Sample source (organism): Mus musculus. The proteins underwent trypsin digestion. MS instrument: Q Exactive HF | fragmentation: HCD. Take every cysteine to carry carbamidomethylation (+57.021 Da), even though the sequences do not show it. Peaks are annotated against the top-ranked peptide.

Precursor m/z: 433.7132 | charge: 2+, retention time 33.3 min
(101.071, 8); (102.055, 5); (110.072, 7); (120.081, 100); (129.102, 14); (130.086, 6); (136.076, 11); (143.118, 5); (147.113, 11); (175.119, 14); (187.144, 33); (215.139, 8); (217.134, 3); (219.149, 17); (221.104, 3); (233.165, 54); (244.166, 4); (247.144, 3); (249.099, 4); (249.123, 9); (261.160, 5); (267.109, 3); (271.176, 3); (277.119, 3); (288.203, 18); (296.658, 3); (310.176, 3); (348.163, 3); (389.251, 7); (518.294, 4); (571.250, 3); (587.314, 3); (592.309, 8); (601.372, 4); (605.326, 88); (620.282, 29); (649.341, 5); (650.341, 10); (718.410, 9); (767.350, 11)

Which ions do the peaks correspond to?
imm F (120.081); y5 (620.282); y2 (288.203); a2 (219.149); y1 (175.119); y6 (767.350); b2 (247.144); y2-NH3 (271.176)

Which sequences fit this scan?
VFGCDLR
Conf.: 90%

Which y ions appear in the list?
y1, y2, y5 and y6.

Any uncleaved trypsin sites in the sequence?
No missed sites.